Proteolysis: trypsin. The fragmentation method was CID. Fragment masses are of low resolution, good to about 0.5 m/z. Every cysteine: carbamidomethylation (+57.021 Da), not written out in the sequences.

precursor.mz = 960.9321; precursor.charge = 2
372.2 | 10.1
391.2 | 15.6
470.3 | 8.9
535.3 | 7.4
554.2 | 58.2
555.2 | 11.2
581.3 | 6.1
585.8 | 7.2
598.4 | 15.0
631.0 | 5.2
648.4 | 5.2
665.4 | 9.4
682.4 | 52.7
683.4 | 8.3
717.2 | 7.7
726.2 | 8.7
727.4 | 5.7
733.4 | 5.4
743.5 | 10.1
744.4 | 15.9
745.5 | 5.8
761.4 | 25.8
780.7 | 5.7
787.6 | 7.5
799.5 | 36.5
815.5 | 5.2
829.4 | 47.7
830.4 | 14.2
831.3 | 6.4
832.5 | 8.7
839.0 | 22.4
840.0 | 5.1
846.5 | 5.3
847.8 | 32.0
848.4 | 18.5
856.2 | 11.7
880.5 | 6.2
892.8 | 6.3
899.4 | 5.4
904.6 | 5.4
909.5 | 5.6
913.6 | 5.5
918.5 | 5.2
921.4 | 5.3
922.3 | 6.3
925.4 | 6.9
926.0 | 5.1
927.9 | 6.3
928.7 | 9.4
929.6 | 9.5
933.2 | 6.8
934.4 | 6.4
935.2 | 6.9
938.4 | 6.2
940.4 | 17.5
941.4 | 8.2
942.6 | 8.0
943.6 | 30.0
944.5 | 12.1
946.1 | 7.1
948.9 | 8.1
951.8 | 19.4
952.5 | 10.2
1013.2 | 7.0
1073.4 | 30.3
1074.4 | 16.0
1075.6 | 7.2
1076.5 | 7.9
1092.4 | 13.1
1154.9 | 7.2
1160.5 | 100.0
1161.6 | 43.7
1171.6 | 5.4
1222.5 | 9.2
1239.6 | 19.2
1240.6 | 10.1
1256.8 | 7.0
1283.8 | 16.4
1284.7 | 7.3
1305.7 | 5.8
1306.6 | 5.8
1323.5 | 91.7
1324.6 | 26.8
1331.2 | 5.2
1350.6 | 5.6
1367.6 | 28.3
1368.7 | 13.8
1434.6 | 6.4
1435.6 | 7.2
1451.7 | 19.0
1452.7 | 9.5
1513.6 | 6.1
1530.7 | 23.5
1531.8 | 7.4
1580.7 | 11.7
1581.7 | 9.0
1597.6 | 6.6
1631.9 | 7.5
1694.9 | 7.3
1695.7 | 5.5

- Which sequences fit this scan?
  IINEQYSDEFQYTDR (confident, 99%)

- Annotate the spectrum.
  m/z 391.2: y3+
m/z 470.3: b4+
m/z 554.2: y4+
m/z 555.2: y4+ 13C
m/z 581.3: b5-NH3+
m/z 598.4: b5+
m/z 682.4: y5+
m/z 683.4: y5+ 13C
m/z 726.2: y11++
m/z 733.4: a6+
m/z 743.5: b6-H2O+
m/z 744.4: b6-NH3+
m/z 745.5: b6-NH3+ 13C
m/z 761.4: b6+
m/z 829.4: y6+
m/z 839.0: y13-H2O++
m/z 847.8: y13++
m/z 848.4: b7+
m/z 940.4: y7-H2O+
m/z 951.8: precursor-H2O++
m/z 1073.4: y8+
m/z 1074.4: y8+ 13C
m/z 1092.4: b9+
m/z 1160.5: y9+
m/z 1161.6: y9+ 13C
m/z 1222.5: b10-NH3+
m/z 1239.6: b10+
m/z 1240.6: b10+ 13C
m/z 1306.6: y10-NH3+
m/z 1323.5: y10+
m/z 1324.6: y10+ 13C
m/z 1350.6: b11-NH3+
m/z 1367.6: b11+
m/z 1368.7: b11+ 13C
m/z 1434.6: y11-NH3+
m/z 1435.6: y11-NH3+ 13C
m/z 1451.7: y11+
m/z 1452.7: y11+ 13C
m/z 1513.6: b12-NH3+
m/z 1530.7: b12+
m/z 1531.8: b12+ 13C
m/z 1580.7: y12+
m/z 1581.7: y12+ 13C

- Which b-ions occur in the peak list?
  b4, b5, b6, b7, b9, b10, b11 and b12.

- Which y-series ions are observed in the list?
  y3, y4, y5, y6, y8, y9, y10, y11, y12 and y13.

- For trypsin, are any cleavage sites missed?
  No missed cleavages.